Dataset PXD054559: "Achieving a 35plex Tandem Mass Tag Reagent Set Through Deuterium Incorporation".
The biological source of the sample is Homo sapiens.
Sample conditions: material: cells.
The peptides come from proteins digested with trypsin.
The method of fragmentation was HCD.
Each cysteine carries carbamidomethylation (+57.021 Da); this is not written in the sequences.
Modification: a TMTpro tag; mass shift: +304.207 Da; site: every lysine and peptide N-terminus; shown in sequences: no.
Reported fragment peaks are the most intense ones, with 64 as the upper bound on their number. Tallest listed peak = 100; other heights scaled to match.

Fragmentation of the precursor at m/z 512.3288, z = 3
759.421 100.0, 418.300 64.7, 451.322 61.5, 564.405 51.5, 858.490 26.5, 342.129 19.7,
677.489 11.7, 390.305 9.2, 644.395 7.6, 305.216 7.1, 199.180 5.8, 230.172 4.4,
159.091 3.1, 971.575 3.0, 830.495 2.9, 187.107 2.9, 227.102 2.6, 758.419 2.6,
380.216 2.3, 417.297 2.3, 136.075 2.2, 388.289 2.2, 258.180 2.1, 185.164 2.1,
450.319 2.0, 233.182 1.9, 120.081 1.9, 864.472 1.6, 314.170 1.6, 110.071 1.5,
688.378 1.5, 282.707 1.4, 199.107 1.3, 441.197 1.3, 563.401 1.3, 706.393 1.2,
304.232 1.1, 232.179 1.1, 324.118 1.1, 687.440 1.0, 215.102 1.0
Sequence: LPEDVLLK - 99%
Formula: C59[13C]14H125N11[15N]4O19
Monoisotopic mass: 1533.9627 Da
Precursor mass error: +1.2 ppm
Explained intensity: 89%
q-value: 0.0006
Protein: Geranylgeranyl transferase type-2 subunit alpha (RABGGTA, Q92696)
Neutral mass: 1533.965 Da
Stretches of unproven order: P2-E3
Annotation:
187.107: int DV-CO
199.107: int PE-CO
215.102: int DV
227.102: int PE
282.707: y2++
305.216: whole tag
324.118: int PED-H2O
342.129: int PED
390.305: a1+
418.300: b1+
441.197: int PEDV
451.322: y1+
564.405: y2+
644.395: b3+
677.489: y3+
759.421: b4+
830.495: a5+
858.490: b5+
971.575: b6+